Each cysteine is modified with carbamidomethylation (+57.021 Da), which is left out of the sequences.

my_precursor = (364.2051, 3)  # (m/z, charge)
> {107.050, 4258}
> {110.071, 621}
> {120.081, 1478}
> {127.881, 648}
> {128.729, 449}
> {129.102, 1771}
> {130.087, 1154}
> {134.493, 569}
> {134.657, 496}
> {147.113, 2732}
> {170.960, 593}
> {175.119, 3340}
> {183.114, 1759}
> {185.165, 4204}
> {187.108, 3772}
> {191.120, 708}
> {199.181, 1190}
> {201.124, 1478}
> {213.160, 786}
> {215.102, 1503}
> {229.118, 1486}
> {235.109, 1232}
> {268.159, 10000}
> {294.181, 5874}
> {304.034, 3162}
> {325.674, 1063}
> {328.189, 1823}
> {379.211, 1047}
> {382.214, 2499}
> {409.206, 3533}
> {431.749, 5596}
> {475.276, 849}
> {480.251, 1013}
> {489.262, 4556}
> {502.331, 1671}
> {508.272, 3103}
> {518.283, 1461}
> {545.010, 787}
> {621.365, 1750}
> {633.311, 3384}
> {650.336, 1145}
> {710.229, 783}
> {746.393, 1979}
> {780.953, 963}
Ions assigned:
| m/z | ion |
|---|---|
| 175.12 | y1+ |
| 268.16 | y4++ |
| 650.34 | y5+ |
| 325.67 | y5++ |
| 382.21 | y6++ |
| 431.75 | y7++ |
| 489.26 | y8++ |
| 229.12 | b2+ |
| 328.19 | b3+ |
| 518.28 | y4-NH3+ |
| 633.31 | y5-NH3+ |
| 746.39 | y6-NH3+ |
| 480.25 | y8-H2O++ |
| 201.12 | a2+ |
| 185.17 | internal-VL-CO |
| 187.11 | internal-DV-CO |
| 213.16 | internal-VL |
| 215.10 | internal-DV |
| 120.08 | F immonium |
Assignment: LDVLDGFRR (99%)
Mods: none | Chemical formula: C48H79N15O14 | Calculated mass: 1089.5931 Da | Error: +0.3 ppm | Share of listed intensity explained: 56% | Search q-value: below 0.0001 | Protein: Adenylosuccinate synthetase (purA, A0AAI8MQT1) | Residues: 326-334 | Measured neutral mass: 1089.593 Da

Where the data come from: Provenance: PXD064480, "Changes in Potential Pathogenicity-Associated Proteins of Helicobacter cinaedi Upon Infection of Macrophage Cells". Organism: Helicobacter cinaedi CCUG 18818 = ATCC BAA-847. Recorded for this sample: strain: ATCC BAA-847. Proteins were digested with trypsin. For these measurements the instrument was Q Exactive HF.